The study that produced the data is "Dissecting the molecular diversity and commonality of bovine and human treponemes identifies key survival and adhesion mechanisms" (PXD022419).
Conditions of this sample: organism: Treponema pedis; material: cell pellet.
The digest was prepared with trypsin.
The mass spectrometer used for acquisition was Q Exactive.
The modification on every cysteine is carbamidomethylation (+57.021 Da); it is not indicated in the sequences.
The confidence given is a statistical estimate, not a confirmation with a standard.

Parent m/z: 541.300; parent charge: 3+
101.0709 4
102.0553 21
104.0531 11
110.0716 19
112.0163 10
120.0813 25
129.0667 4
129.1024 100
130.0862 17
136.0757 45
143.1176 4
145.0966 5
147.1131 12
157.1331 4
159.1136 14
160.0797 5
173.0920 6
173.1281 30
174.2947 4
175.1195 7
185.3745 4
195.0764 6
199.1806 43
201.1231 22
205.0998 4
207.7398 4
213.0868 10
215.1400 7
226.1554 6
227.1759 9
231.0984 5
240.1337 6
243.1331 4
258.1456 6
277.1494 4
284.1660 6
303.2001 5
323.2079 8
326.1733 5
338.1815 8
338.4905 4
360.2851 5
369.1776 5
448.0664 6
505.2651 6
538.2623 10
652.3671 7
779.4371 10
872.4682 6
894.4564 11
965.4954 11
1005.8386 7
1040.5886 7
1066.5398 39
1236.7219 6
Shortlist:
- IIETVTADLKAEYR	99%
PTMs: none
Matched intensity: 32%
Measured neutral mass: 1620.878 Da
Stretches of unproven order: E3-V5, L9-K10, A11-E12
Fragment ions:
102.0553 → imm. E
136.0757 → imm. Y
175.1195 → y(1)
199.1806 → a(2)
227.1759 → b(2)
338.1815 → y(2)
538.2623 → y(4)
779.4371 → y(6)
894.4564 → y(7)
965.4954 → y(8)
1066.5398 → y(9)